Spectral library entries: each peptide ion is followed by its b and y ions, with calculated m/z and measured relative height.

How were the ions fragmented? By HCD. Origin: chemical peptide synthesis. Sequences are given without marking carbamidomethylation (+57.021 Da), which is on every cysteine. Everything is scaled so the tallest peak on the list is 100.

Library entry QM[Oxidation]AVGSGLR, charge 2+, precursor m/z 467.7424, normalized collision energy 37
175.119; 20 y(1)+ / 276.101; 4 b(2)+ / 288.203; 1 y(2)+ / 345.224; 6 y(3)+ / 347.138; 1 b(3)+ / 432.257; 9 y(4)+ / 489.278; 100 y(5)+ / 588.346; 34 y(6)+ /
659.383; 76 y(7)+ / 806.419; 1 y(8)+

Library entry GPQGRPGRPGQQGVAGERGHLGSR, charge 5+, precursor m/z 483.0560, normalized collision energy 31
155.081; 24 b(2)+ / 175.119; 18 y(1)+ / 319.172; 12 y(3)+ / 391.723; 5 y(7)++ / 406.215; 10 b(12)+++ / 425.222; 13 b(13)+++ / 432.257; 5 y(4)+ / 484.755; 30 y(9)++ /
496.263; 7 b(5)+ / 520.273; 100 y(10)++ / 544.789; 10 b(11)++ / 569.807; 16 y(11)++ / 598.318; 23 y(12)++ / 608.818; 9 b(12)++ / 637.329; 48 b(13)++ / 639.337; 27 y(19)+++ /
660.672; 8 b(20)+++ / 686.863; 12 b(14)++

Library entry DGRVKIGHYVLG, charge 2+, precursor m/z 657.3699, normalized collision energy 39
173.056; 7 b(2)+ / 189.123; 21 y(2)+ / 329.157; 15 b(3)+ / 428.225; 4 b(4)+ / 432.246; 79 b(8)++ / 513.778; 100 b(9)++ / 556.320; 19 b(5)+ / 563.312; 28 b(10)++ /
669.404; 7 b(6)+ / 726.426; 13 b(7)+ / 863.485; 15 b(8)+

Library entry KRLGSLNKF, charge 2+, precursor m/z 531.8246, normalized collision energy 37
166.086; 19 y(1)+ / 285.203; 8 b(2)+ / 294.181; 23 y(2)+ / 449.285; 17 b(8)++ / 542.341; 11 b(5)+ / 655.425; 47 b(6)+ / 769.468; 100 b(7)+

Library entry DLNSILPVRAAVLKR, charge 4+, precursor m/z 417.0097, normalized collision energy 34
175.119; 17 y(1)+ / 208.653; 1 y(3)++ / 229.118; 8 b(2)+ / 303.214; 2 y(2)+ / 337.226; 13 y(9)+++ / 343.161; 1 b(3)+ / 374.921; 5 y(10)+++ / 407.275; 1 y(7)++ /
416.298; 3 y(3)+ / 430.193; 1 b(4)+ / 456.809; 4 y(8)++ / 505.335; 100 y(9)++ / 561.877; 58 y(10)++ / 586.404; 1 y(5)+ / 618.419; 19 y(11)++ / 657.441; 2 y(6)+ /
661.935; 8 y(12)++

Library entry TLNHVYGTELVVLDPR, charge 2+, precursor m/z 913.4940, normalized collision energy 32
175.119; 7 y(1)+ / 215.139; 3 b(2)+ / 272.172; 100 y(2)+ / 466.241; 13 b(4)+ / 565.309; 12 b(5)+ / 728.373; 4 b(6)+ / 1098.615; 4 y(10)+ / 1227.637; 3 b(11)+ /
1261.679; 14 y(11)+ / 1326.705; 3 b(12)+ / 1360.747; 4 y(12)+ / 1554.816; 6 b(14)+

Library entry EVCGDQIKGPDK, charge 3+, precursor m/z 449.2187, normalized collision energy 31
147.113; 33 y(1)+ / 229.118; 7 b(2)+ / 262.140; 11 y(2)+ / 272.658; 8 y(5)++ / 359.193; 19 y(3)+ / 393.229; 12 y(7)++ / 416.214; 100 y(4)+ / 450.743; 12 y(8)++ /
479.254; 66 y(9)++ / 544.309; 57 y(5)+ / 559.269; 70 y(10)++ / 657.393; 33 y(6)+ / 785.452; 12 y(7)+ / 900.479; 10 y(8)+ / 957.500; 10 y(9)+

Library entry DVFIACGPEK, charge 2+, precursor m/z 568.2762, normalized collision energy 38
147.113; 35 y(1)+ / 215.103; 47 b(2)+ / 362.171; 17 b(3)+ / 373.208; 29 y(3)+ / 430.230; 46 y(4)+ / 590.260; 39 y(5)+ / 661.297; 100 y(6)+ / 774.381; 39 y(7)+ /
921.450; 33 y(8)+

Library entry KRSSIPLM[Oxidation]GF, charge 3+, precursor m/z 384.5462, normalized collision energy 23
166.086; 60 y(1)+ / 223.108; 61 y(2)+ / 230.137; 1 b(4)++ / 286.679; 11 b(5)++ / 335.206; 11 b(6)++ / 370.143; 6 y(3)+ / 391.748; 71 b(7)++ / 459.267; 1 b(4)+ /
465.266; 85 b(8)++ / 493.776; 100 b(9)++ / 572.352; 19 b(5)+ / 580.280; 9 y(5)+ / 669.404; 1 b(6)+ / 782.488; 7 b(7)+

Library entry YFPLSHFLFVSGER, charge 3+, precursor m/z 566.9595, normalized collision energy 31
175.119; 5 y(1)+ / 311.139; 14 b(2)+ / 361.183; 4 y(3)+ / 448.215; 31 y(4)+ / 546.285; 14 y(9)++ / 547.283; 21 y(5)+ / 589.801; 18 y(10)++ / 646.343; 9 y(11)++ /
694.352; 24 y(6)+ / 694.870; 100 y(12)++ / 807.436; 30 y(7)+ / 954.504; 24 y(8)+ / 1091.563; 3 y(9)+ / 1178.595; 9 y(10)+

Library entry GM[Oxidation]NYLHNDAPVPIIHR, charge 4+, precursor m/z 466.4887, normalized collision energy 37
156.593; 1 y(2)++ / 175.119; 33 y(1)+ / 205.064; 8 b(2)+ / 213.135; 2 y(3)++ / 269.677; 1 y(4)++ / 312.178; 19 y(2)+ / 318.203; 22 y(5)++ / 319.107; 3 b(3)+ /
425.262; 63 y(3)+ / 481.195; 8 b(8)++ / 516.714; 3 b(9)++ / 538.346; 33 y(4)+ / 565.240; 3 b(10)++ / 635.399; 100 y(5)+ / 734.467; 3 y(6)+ / 831.520; 4 y(7)+ /
961.383; 4 b(8)+ / 1032.420; 10 b(9)+

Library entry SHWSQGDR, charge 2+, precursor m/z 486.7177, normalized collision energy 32
175.119; 22 y(1)+ / 225.098; 84 b(2)+ / 347.167; 4 y(3)+ / 411.178; 12 b(3)+ / 443.202; 15 y(7)++ / 475.226; 5 y(4)+ / 498.210; 2 b(4)+ / 562.258; 43 y(5)+ /
748.337; 100 y(6)+ / 885.396; 1 y(7)+

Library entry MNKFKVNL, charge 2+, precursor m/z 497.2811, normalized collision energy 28
132.102; 20 y(1)+ / 246.091; 48 b(2)+ / 246.145; 31 y(2)+ / 345.213; 9 y(3)+ / 374.186; 9 b(3)+ / 374.739; 29 y(6)++ / 431.761; 74 y(7)++ / 473.308; 26 y(4)+ /
521.254; 19 b(4)+ / 620.377; 79 y(5)+ / 649.349; 10 b(5)+ / 748.472; 100 y(6)+ / 862.515; 56 y(7)+

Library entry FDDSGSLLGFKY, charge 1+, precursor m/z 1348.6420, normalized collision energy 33
310.176; 85 y(2)+ / 378.130; 22 b(3)+ / 465.162; 17 b(4)+ / 514.266; 89 y(4)+ / 522.183; 22 b(5)+ / 609.215; 69 b(6)+ / 627.350; 100 y(5)+ / 722.299; 73 b(7)+ /
740.434; 30 y(6)+ / 835.383; 41 b(8)+ / 884.488; 39 y(8)+ / 892.405; 35 b(9)+ / 971.520; 71 y(9)+ / 1039.473; 22 b(10)+ / 1086.547; 29 y(10)+